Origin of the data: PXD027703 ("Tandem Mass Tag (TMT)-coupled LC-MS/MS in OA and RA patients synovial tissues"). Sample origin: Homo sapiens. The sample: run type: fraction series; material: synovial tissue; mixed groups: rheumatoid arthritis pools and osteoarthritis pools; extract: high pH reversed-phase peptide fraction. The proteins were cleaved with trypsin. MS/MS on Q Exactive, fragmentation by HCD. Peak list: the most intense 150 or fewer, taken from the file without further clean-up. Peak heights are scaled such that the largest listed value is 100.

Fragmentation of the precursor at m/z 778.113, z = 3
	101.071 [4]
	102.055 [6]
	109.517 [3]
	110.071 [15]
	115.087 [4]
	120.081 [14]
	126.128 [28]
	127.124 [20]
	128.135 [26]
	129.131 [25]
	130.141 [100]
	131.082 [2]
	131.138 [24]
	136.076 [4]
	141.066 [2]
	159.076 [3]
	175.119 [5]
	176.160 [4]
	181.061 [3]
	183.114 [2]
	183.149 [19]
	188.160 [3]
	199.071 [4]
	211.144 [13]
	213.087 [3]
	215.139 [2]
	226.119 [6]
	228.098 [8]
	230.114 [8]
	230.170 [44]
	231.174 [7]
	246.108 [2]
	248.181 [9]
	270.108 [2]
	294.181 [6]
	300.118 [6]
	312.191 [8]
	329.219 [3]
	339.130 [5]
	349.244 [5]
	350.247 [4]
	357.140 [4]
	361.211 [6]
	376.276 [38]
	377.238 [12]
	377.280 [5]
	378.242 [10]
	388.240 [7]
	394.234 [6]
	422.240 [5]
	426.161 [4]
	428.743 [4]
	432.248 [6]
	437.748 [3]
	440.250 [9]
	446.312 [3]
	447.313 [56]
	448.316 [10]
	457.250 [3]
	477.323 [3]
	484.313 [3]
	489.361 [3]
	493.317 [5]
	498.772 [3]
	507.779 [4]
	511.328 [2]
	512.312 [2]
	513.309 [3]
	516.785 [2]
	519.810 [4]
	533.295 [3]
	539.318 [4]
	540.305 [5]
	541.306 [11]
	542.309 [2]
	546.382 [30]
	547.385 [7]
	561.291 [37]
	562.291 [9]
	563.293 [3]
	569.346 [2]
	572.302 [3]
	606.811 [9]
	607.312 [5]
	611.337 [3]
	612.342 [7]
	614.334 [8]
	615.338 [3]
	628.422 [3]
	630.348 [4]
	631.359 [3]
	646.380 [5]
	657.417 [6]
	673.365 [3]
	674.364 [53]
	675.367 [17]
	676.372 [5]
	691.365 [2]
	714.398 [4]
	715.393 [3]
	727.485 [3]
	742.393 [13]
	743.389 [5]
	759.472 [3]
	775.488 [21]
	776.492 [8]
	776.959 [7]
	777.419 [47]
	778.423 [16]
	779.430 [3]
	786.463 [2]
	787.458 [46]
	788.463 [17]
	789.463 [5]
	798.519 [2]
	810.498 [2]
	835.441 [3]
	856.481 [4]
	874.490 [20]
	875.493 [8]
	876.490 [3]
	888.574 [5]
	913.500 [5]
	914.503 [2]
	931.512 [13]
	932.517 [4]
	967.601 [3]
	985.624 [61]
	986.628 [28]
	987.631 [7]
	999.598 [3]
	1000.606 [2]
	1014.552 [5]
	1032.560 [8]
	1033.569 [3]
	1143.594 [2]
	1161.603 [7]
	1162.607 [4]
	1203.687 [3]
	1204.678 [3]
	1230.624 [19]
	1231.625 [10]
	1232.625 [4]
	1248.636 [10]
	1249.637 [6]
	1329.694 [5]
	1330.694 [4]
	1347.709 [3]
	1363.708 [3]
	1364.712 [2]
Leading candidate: [TMT6plex]-MAEILSGTESVPLTQVAK[TMT6plex]
Confidence: 99%
Modifications: a TMT 6/10/11-plex tag on the N-terminus and a TMT 6/10/11-plex tag on K18
Monoisotopic mass: 2331.3125 Da
Matched intensity: 66%
Taxon: Homo sapiens
Observed mass: 2331.317 Da
Residues whose order the peaks leave open: T14-Q15
Ion assignments: y1 = 376.276; y2 = 447.313; y3 = 546.382; y5 = 775.488; y6 = 888.574; y7 = 985.624; y7^2+ = 493.317; b1 = 361.211; b2 = 432.248; b3 = 561.291; b5 = 787.458; b6 = 874.490; b7 = 931.512; b8 = 1032.560; b9 = 1161.603; b10 = 1248.636; b11 = 1347.709; y4-NH3 = 657.417; y7-H2O^2+ = 484.313; b6-H2O = 856.481; b7-H2O = 913.500; b8-H2O = 1014.552; b9-H2O = 1143.594; b10-H2O = 1230.624; b11-H2O = 1329.694; a3 = 533.295; GT-CO internal = 131.082; GT-H2O internal = 141.066; GT internal = 159.076; PL-CO internal = 183.149; PL internal = 211.144; LT internal = 215.139; SGT-H2O internal = 228.098; TQ internal = 230.114; SGT internal = 246.108; PLT-H2O internal = 294.181; PLT internal = 312.191; PLTQ internal = 440.250; PLTQV internal = 539.318; immonium Q = 101.071; immonium E = 102.055; whole tag = 230.170; tag reporter = 126.128; tag reporter = 127.124; tag reporter = 128.135; tag reporter = 129.131; tag reporter = 130.141; tag reporter = 131.138; whole tag 13C = 231.174; y1 13C = 377.280; y2 13C = 448.316; y3 13C = 547.385; b3 13C = 562.291; b3 13C2 = 563.293; y5 13C = 776.492; b5 13C = 788.463; b5 13C2 = 789.463; b6 13C = 875.493; b6 13C2 = 876.490; b7-H2O 13C = 914.503; b7 13C = 932.517; y7 13C = 986.628; y7 13C2 = 987.631; b8 13C = 1033.569; b9 13C = 1162.607; b10-H2O 13C = 1231.625; b10-H2O 13C2 = 1232.625; b10 13C = 1249.637; b11-H2O 13C = 1330.694